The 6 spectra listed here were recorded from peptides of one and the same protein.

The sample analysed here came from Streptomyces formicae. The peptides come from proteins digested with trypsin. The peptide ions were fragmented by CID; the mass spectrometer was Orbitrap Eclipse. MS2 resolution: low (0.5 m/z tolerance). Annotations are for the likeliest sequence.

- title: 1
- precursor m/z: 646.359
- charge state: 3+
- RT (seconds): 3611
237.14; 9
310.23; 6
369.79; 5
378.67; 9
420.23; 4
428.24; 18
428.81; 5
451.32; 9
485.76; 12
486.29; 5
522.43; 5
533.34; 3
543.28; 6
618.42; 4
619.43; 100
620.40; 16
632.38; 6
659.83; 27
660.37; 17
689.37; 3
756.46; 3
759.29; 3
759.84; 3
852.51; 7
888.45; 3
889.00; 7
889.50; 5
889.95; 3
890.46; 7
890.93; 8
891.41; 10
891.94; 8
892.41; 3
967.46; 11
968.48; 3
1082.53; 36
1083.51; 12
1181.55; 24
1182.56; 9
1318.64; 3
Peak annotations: y1 451.32; y2 522.43; y3 619.43; y3(2+) 310.23; y4 756.46; y4(2+) 378.67; y5(2+) 428.24; y6(2+) 485.76; y7(2+) 543.28; y11(2+) 759.29; b1 420.23; b2 533.34; b3 632.38; b4 689.37; b5 852.51; b6 967.46; b7 1082.53; b8 1181.55; b9 1318.64; b9(2+) 659.83; y3 13C 620.40; b6 13C 968.48; b7 13C 1083.51; b8 13C 1182.56
Candidate: [TMTpro]-DIVGYDDVHPAK[TMTpro] 0.99

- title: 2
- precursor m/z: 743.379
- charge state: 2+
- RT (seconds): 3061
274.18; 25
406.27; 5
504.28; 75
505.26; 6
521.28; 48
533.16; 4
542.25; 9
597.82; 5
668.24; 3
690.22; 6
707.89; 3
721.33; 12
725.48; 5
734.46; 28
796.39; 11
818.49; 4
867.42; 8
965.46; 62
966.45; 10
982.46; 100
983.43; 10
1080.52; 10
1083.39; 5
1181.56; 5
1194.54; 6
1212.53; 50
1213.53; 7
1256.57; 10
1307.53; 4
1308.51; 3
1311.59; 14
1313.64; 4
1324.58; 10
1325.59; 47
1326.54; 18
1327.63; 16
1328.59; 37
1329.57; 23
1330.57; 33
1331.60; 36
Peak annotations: y2 274.18; y4 504.28; y6 690.22; y7 818.49; y8 965.46; y9 1080.52; b1 406.27; b2 521.28; b3 668.24; b4 796.39; b5 867.42; b6 982.46; b7 1083.39; b8 1212.53; b9 1311.59; b8-18 1194.54; precursor-18(2+) 734.46; y4 13C 505.26; y8 13C 966.45; b6 13C 983.43; b8 13C 1213.53
Candidate: [TMTpro]-TDFQADTEVR 0.99

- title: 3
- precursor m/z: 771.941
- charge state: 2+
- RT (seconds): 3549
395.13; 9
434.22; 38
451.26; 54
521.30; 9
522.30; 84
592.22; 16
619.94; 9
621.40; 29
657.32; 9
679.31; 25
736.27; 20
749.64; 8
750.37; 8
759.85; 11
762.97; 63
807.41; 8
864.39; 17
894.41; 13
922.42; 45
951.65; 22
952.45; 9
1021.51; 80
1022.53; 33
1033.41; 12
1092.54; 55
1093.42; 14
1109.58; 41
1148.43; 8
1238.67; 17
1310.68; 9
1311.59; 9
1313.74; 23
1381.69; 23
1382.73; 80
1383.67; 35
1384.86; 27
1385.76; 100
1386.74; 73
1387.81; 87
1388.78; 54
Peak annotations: y1 451.26; y2 522.30; y3 621.40; y4 807.41; y5 864.39; y6 951.65; y7 1022.53; y8 1109.58; b1 434.22; b2 521.30; b3 592.22; b4 679.31; b5 736.27; b6 922.42; b7 1021.51; b8 1092.54; a6 894.41; precursor-18(2+) 762.97; b8 13C 1093.42
Candidate: [TMTpro]-ESASGWVAK[TMTpro] 0.99

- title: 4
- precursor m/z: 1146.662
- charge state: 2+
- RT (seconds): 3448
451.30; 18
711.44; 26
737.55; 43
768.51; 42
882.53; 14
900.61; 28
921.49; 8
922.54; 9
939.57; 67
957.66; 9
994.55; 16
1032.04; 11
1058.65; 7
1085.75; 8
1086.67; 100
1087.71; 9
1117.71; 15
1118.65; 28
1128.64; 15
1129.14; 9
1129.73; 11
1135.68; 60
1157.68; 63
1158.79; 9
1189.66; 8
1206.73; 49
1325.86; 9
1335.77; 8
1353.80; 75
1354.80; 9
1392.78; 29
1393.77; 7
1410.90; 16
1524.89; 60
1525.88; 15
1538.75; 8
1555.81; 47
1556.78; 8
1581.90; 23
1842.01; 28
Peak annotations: y1 451.30; y3 711.44; y4 768.51; y5 882.53; y6 939.57; y8 1135.68; y9 1206.73; y11 1392.78; y12 1555.81; b1 737.55; b2 900.61; b3 957.66; b4 1086.67; b5 1157.68; b7 1353.80; b8 1410.90; b9 1524.89; b10 1581.90; b12 1842.01; y6-17 922.54; y8-18 1117.71; y8-17 1118.65; y9-17 1189.66; y12-17 1538.75; a4 1058.65; a7 1325.86; b4 13C 1087.71; b5 13C 1158.79; b7 13C 1354.80; b9 13C 1525.88; y12 13C 1556.78
Candidate: [TMTpro]-K[TMTpro]YGEAPVGNGPYK[TMTpro] 0.99

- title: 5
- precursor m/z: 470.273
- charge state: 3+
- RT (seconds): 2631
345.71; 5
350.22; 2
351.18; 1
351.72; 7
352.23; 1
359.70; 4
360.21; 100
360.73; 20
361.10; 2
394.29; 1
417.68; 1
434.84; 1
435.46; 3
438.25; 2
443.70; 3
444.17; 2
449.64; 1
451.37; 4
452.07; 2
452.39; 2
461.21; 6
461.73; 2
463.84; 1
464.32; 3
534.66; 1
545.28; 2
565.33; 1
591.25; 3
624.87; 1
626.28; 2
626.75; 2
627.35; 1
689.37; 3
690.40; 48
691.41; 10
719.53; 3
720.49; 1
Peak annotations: y1 451.37; y4 719.53; y4(2+) 360.21; b4 591.25; b5 690.40; b5(2+) 345.71; b5 13C 691.41; y4 13C 720.49
Candidate: [TMTpro]-DGGGVPGNK[TMTpro] 0.99

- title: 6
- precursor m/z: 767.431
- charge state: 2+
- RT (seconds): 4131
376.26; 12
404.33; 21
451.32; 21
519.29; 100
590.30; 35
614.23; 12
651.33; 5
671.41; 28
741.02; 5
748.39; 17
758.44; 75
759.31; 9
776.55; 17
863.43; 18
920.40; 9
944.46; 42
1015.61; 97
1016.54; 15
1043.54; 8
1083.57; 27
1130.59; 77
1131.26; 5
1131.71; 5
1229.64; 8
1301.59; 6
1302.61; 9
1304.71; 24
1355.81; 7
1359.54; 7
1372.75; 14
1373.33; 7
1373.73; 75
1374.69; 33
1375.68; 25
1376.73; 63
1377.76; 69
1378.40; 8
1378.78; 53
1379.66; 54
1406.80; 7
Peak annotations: y1 451.32; y2 614.23; y3 671.41; y5 944.46; y6 1015.61; y7 1130.59; b1 404.33; b2 519.29; b3 590.30; b4 776.55; b5 863.43; b6 920.40; b7 1083.57; a1 376.26; a4 748.39; y6 13C 1016.54
Candidate: [TMTpro]-VDAWSGYK[TMTpro] 0.99

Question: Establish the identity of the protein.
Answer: Dipeptide-binding ABC transporter, periplasmic substrate-binding component (KY5_5211, A0A291QEU3).

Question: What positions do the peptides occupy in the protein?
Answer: DIVGYDDVHPAK (143-154), KYGEAPVGNGPYK (206-218), VDAWSGYK (230-237), ESASGWVAK (339-347), DGGGVPGNK (374-382), TDFQADTEVR (418-427).

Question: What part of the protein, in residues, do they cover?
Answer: 61 of 541 residues covered (11%).